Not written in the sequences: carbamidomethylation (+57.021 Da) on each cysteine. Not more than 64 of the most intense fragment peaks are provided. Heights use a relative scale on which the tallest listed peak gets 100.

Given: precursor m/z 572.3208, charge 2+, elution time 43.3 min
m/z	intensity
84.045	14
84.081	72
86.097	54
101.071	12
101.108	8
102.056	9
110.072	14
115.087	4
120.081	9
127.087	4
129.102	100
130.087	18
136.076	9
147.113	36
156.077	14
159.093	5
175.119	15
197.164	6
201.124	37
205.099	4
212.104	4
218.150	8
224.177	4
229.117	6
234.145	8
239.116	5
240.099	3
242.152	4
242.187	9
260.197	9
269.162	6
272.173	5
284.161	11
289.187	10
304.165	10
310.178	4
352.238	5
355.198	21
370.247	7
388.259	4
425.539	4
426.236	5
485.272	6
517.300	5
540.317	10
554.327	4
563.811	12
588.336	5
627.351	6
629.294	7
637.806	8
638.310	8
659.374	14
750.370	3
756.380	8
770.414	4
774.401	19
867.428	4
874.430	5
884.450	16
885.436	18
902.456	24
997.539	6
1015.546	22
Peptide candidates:
1. KLQDAAEQLK, 0.99
Calculated mass: 1142.6295 Da
Protein: Formin-binding protein 4 (FNBP4, Q8N3X1)
Position in protein: 581-590
Species: Homo sapiens
Neutral mass: 1142.627 Da
Order not shown by the fragments: none
Peak annotations: 84.045 is immonium E-H2O; 84.081 is immonium K-NH3; 86.097 is immonium L/I; 101.071 is immonium Q; 101.108 is a1; 102.056 is immonium E; 129.102 is y1-H2O; 130.087 is y1-NH3; 147.113 is y1; 224.177 is b2-H2O; 242.187 is b2; 260.197 is y2; 352.238 is b3-H2O; 370.247 is b3; 388.259 is y3; 485.272 is b4; 517.300 is y4; 563.811 is prec-NH3 2+; 588.336 is y5; 627.351 is b6; 659.374 is y6; 756.380 is b7; 774.401 is y7; 867.428 is b8-NH3; 884.450 is b8; 885.436 is y8-NH3; 902.456 is y8; 997.539 is b9; 1015.546 is y9

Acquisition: The sample analysed here came from Homo sapiens. Enzyme used for proteolysis: trypsin. MS instrument: Q Exactive HF | fragmentation: HCD.